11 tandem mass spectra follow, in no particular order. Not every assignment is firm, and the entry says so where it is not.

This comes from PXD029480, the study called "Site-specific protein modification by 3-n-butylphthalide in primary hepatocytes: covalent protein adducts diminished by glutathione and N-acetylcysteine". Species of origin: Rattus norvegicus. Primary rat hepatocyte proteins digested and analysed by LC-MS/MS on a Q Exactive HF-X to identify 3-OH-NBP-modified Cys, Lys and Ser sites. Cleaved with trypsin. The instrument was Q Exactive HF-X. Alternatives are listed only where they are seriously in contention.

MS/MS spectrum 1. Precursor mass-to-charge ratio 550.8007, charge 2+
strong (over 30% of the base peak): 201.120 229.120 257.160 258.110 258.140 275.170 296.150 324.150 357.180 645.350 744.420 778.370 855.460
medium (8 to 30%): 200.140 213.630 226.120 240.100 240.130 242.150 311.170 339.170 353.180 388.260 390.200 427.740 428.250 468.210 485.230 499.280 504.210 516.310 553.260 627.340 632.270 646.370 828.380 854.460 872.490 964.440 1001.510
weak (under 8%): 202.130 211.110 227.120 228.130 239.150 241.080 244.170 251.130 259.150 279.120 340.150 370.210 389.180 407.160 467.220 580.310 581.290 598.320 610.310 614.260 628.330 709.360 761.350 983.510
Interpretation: VEQVEQIQK (99%)
From protein: Transmembrane emp24 domain-containing protein 9 (Tmed9, Q5I0E7)
Taxon: Rattus norvegicus
Observed mass: 1099.587 Da
What each peak is:
a2+	201.120
y2-NH3+	258.140
b3+	357.180
b2+	229.120
y5+	645.350
y6+	744.420
y2+	275.170
y7-NH3+	855.460
y2-H2O+	257.160
y7-H2O++	427.740
y3+	388.260
y7+	872.490
b3-H2O+	339.170
y4+	516.310
internal-QI	242.150
y7-H2O+	854.460
y4-NH3+	499.280
internal-QVEQ	485.230
y8+	1001.510
y5-H2O+	627.340
y5-NH3+	628.330
b3-NH3+	340.150
y8-H2O+	983.510
b2-H2O+	211.110

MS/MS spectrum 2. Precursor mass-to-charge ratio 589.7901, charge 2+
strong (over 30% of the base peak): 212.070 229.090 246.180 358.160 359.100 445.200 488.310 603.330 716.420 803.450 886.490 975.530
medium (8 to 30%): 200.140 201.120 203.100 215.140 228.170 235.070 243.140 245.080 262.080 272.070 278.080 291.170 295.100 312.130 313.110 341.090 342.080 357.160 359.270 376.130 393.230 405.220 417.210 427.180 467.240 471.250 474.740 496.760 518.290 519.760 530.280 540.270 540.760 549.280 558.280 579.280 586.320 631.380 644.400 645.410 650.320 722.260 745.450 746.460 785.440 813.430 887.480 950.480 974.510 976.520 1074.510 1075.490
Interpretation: NNM(+15.99)SLDEIVK (99%)
From protein: Carbamoyl-phosphate synthase [ammonia], mitochondrial (Cps1, P07756)
Taxon: Rattus norvegicus
Observed mass: 1177.566 Da
What each peak is:
y7+	803.450
y5+	603.330
y2+	246.180
b2+	229.090
b2-NH3+	212.070
y6+	716.420
internal-LDE	358.160
y8-CH4SO+	886.490
b3-NH3+	359.100
y4+	488.310
y3+	359.270
y7-H2O+	785.440
y8-NH3++	467.240
b3+	376.130
y8+	950.480
b3-CH4SO+	312.130
y2-H2O+	228.170
y7-H2O++	393.230

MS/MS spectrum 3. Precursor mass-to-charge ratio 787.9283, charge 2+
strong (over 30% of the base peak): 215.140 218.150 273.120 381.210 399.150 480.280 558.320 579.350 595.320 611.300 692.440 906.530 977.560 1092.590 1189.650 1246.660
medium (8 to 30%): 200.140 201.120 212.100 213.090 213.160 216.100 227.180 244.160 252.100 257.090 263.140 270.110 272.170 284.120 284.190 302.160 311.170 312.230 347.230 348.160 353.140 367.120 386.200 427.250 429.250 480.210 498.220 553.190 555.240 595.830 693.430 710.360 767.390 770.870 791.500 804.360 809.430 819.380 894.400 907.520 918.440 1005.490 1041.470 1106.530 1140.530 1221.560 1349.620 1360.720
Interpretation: ITNGPDADVLVVYAK (99%)
From protein: Isovaleryl-CoA dehydrogenase, mitochondrial (Ivd, P12007)
Taxon: Rattus norvegicus
Observed mass: 1573.842 Da
What each peak is:
y4+	480.280
y3+	381.210
y2+	218.150
y6+	692.440
y8+	906.530
y11+	1189.650
b2+	215.140
y5+	579.350
y11++	595.320
y12+	1246.660
y9+	977.560
internal-PDAD	399.150
y10+	1092.590
internal-PDADVL	611.300
internal-TNG	273.120
b3-H2O+	311.170
y7+	791.500
b4+	386.200
internal-PDADV	498.220
internal-GPD	270.110
y2-NH3+	201.120
internal-VL	213.160
y2-H2O+	200.140
internal-VLV	312.230
y13+	1360.720
internal-VY	263.140

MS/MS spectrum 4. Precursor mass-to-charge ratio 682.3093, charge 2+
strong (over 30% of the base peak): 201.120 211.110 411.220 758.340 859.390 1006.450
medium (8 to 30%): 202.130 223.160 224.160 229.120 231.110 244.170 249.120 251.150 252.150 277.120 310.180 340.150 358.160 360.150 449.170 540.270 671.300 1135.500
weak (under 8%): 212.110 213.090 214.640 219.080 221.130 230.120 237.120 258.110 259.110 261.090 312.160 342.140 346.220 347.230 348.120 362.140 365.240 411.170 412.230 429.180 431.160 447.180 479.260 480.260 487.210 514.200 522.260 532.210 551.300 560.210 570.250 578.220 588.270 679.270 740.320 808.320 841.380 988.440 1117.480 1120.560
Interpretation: EVEFTSMETYK (99%)
From protein: D-beta-hydroxybutyrate dehydrogenase, mitochondrial (Bdh1, P29147)
Taxon: Rattus norvegicus
Observed mass: 1362.604 Da
What each peak is:
a2+	201.120
y7+	859.390
y6+	758.340
b2-H2O+	211.110
y8+	1006.450
y3+	411.220
b2+	229.120
y9+	1135.500
b3-H2O+	340.150
y5+	671.300
y4+	540.270
y2+	310.180
internal-EF	277.120
internal-TSME	449.170
b3+	358.160
y9-H2O+	1117.480
y4-H2O+	522.260
y7-H2O+	841.380
internal-EF-H2O	259.110
y6-H2O+	740.320
internal-SME	348.120
internal-ME	261.090
b4-H2O+	487.210
internal-SM	219.080
b5-H2O+	588.270
y8-H2O+	988.440
internal-MET	362.140

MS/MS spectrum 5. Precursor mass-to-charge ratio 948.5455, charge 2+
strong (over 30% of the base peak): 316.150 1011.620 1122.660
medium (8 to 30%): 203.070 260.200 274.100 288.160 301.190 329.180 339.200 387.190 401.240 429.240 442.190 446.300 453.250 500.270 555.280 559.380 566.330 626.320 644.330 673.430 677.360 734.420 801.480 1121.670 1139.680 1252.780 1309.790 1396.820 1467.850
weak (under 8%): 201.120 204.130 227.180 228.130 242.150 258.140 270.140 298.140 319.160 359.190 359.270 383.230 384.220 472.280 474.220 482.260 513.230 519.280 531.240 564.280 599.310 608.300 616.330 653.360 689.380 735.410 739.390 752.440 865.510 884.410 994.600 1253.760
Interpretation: SDLIASGIQPLQNLSVLK (99%)
From protein: Maleylacetoacetate isomerase (Gstz1, P57113)
Taxon: Rattus norvegicus
Observed mass: 1895.076 Da
What each peak is:
b3+	316.150
y9+	1011.620
y10-NH3+	1122.660
y13+	1396.820
y14+	1467.850
y12+	1309.790
y10+	1139.680
b4+	429.240
y4+	446.300
b7+	644.330
y6+	673.430
internal-PLQNL	566.330
b2+	203.070
y2+	260.200
b7-H2O+	626.320
y14++	734.420
b5+	500.270
internal-PLQN	453.250
y10-H2O+	1121.670
y7+	801.480
a3+	288.160
a4+	401.240
y5+	559.380
y11+	1252.780
a5+	472.280
internal-PLQNLS	653.360
b5-H2O+	482.260
y9-NH3+	994.600
b3-H2O+	298.140
a7+	616.330
y3+	359.270
b8-H2O+	739.390
internal-IQ	242.150

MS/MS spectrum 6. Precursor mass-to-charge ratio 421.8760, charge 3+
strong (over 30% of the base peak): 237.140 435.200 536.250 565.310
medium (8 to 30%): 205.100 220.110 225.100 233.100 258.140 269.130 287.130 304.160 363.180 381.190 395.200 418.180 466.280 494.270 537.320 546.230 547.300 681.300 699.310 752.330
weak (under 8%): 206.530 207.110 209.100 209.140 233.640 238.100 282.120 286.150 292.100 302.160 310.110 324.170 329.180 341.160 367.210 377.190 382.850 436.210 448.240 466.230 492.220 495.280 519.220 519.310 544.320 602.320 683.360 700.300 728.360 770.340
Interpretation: VHSGLAYTMER (99%)
Observed mass: 1262.606 Da
What each peak is:
y4+	536.250
y3+	435.200
b6+	565.310
y2+	304.160
b5+	494.270
y5-H2O+	681.300
y5+	699.310
y6-H2O+	752.330
internal-HSGL	395.200
y2-NH3+	287.130
b6-H2O+	547.300
b4+	381.190
y3-NH3+	418.180
b4-H2O+	363.180
a2+	209.140
internal-HSG	282.120
b3+	324.170
y5-H2O++	341.160
b7+	728.360
y6+	770.340
y2-H2O+	286.150
y4-NH3+	519.220
internal-SGLA	329.180
y3-H2O++	209.100

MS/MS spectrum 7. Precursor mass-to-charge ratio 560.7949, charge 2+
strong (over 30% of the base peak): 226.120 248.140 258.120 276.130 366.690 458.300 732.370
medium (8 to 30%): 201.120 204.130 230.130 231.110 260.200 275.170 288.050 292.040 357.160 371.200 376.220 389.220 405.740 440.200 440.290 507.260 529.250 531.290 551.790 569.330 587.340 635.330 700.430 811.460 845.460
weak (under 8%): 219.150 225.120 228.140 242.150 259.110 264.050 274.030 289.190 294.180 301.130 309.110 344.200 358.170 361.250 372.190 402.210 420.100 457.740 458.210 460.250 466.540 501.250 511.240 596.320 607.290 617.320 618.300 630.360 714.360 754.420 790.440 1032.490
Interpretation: QFIPQMTAGK (99%)
From protein: Long-chain specific acyl-CoA dehydrogenase, mitochondrial (Acadl, P15650)
Taxon: Rattus norvegicus
Observed mass: 1119.575 Da
What each peak is:
y7+	732.370
b2-H2O+	258.120
a2+	248.140
b2+	276.130
y7++	366.690
internal-PQ	226.120
y5+	507.260
y4+	376.220
b3+	389.220
internal-PQM	357.160
y8+	845.460
y6+	635.330
precursor-H2O++	551.790
y3+	275.170
b3-NH3+	372.190
internal-PQMT	458.210
y6-NH3+	618.300
y7-H2O+	714.360
b2-NH3+	259.110
b5-H2O+	596.320
y7-NH3++	358.170

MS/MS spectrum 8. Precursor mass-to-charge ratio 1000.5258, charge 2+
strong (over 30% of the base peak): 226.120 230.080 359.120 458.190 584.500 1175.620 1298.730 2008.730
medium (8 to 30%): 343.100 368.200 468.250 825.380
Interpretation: DNEVLMAFTSYATIILAK (60%)
Observed mass: 1999.037 Da
What each peak is:
b3+	359.120
b4+	458.190
y12+	1298.730
b2+	230.080

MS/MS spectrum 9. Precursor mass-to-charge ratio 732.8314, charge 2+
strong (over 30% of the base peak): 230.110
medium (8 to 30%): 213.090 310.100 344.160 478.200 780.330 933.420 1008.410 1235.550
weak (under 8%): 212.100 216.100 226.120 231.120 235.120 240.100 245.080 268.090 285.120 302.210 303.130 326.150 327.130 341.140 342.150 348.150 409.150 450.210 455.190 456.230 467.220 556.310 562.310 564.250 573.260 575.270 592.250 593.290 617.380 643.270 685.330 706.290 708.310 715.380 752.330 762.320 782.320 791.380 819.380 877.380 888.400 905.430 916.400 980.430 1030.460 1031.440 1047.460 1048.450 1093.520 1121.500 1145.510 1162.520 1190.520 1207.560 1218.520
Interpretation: STNPQDHPMINPN (99%)
Observed mass: 1463.648 Da
What each peak is:
y2+	230.110
b11+	1235.550
b7+	780.330
y2-NH3+	213.090
b9+	1008.410
y3+	344.160
b10+	1121.500
y10+	1162.520
y3-NH3+	327.130
internal-PMIN	456.230
a7+	752.330
b11-NH3+	1218.520
a11+	1207.560
y9-H2O+	1047.460
b3-H2O+	285.120
y6+	685.330
b7-H2O+	762.320
internal-HP	235.120
b6+	643.270
a9+	980.430
y10-NH3+	1145.510
b8+	877.380
internal-PQ	226.120
y10-NH3++	573.260
internal-NPQD	455.190
b3+	303.130
internal-TN	216.100
y9-NH3+	1048.450

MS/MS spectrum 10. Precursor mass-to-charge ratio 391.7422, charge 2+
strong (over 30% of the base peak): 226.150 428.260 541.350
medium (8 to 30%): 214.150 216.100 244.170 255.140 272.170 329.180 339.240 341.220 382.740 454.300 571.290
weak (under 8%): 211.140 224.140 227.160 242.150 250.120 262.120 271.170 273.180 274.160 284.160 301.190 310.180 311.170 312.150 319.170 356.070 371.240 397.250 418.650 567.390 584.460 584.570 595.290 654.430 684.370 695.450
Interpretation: SAGLPPLK (35%)
Observed mass: 781.470 Da
What each peak is:
b3+	216.100
y4+	454.300
precursor-H2O++	382.740
y3-H2O+	339.240
b4+	329.180
y5+	567.390
a4+	301.190
b4-H2O+	311.170
y7+	695.450

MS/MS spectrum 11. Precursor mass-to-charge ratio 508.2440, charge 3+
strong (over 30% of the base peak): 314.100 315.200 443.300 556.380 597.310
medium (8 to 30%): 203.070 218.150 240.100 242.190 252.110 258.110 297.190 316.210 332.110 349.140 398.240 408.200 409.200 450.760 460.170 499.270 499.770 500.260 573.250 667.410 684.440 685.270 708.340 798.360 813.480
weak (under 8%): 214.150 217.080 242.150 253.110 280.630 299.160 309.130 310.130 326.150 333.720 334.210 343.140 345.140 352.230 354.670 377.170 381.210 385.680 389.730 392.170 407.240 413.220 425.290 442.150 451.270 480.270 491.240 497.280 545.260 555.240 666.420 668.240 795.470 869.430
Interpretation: TSHMNNLQPSHTR (99%)
Observed mass: 1521.710 Da
What each peak is:
y5+	597.310
b6+	685.270
y4+	500.260
y6-NH3+	708.340
b7+	798.360
y5++	299.160
b3+	326.150
b6++	343.140
b6-NH3+	668.240
y3+	413.220
y6-NH3++	354.670